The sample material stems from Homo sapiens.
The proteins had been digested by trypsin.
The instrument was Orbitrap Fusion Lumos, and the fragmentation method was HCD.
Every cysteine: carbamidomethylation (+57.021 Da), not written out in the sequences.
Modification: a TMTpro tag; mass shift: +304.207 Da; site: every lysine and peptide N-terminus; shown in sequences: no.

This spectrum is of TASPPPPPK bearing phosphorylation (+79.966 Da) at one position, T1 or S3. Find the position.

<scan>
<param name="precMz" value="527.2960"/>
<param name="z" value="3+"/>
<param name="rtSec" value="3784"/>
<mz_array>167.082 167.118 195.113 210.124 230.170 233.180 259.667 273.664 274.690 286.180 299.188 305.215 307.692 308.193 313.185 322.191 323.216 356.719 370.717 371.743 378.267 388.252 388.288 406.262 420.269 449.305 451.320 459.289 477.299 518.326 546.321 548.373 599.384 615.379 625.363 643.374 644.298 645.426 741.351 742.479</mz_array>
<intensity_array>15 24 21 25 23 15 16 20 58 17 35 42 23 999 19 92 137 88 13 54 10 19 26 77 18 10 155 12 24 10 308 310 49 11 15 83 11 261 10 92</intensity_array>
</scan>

The site is S3: TAS(ph)PPPPPK. The observation of b1 at 406.262 and b2 at 477.299 is consistent with S3 and inconsistent with T1.

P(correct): 99%
Peak identities:
* 451.320 = y1
* 548.373 = y2
* 274.690 = y2++
* 645.426 = y3
* 323.216 = y3++
* 742.479 = y4
* 371.743 = y4++
* 420.269 = y5++
* 406.262 = b1
* 477.299 = b2
* 644.298 = b3
* 741.351 = b4
* 459.289 = b2-H2O
* 546.321 = b3-H3PO4
* 643.374 = b4-H3PO4
* 378.267 = a1
* 449.305 = a2
* 167.118 = internal-PP-CO
* 195.113 = internal-PP
* 305.215 = intact tag